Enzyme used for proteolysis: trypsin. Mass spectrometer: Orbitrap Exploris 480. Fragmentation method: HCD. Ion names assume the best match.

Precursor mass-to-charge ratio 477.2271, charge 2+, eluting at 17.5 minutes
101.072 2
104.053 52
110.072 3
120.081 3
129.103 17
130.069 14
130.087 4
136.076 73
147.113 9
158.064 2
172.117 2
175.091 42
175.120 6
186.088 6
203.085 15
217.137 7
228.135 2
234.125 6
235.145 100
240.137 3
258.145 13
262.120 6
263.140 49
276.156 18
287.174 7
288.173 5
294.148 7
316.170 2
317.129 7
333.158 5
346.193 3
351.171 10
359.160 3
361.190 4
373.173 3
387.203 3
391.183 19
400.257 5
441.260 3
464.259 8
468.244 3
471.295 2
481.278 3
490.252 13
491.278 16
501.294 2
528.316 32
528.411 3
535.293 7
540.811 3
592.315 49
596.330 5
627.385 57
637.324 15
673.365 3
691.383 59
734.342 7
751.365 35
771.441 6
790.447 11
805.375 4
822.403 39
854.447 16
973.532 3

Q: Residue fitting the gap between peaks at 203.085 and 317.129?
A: The spacing of 114.044 matches asparagine (N), whose residue mass is 114.043.

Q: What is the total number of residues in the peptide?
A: Its length is 8 residues.

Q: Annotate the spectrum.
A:
| m/z | ion |
|---|---|
| 147.113 | y1 +K |
| 276.156 | y2 +E |
| 391.183 | y3 +D |
| 490.252 | y4 +V |
| 637.324 | y5 +F |
| 751.365 | y6 +N |
| 822.403 | y7 +A |
| 203.085 | b2 +MA |
| 317.129 | b3 +N |
| 129.103 | y1-H2O |
| 130.087 | y1-NH3 |
| 258.145 | y2-H2O |
| 373.173 | y3-H2O |
| 734.342 | y6-NH3 |
| 805.375 | y7-NH3 |
| 175.091 | a2 |
| 333.158 | internal ANF |
| 361.190 | internal NFV |
| 104.053 | Imm-M |
| 120.081 | Imm-F |

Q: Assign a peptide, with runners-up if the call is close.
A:
#1 MANFVDEK | 99%
Likely interfering peptide: VYVGALGM(+15.99)K (2+, m/z 477.26): b2 263.140, y2 294.148, y3 351.171, y4 464.259, y5 535.293, y6 592.315, y7 691.383, y8 854.447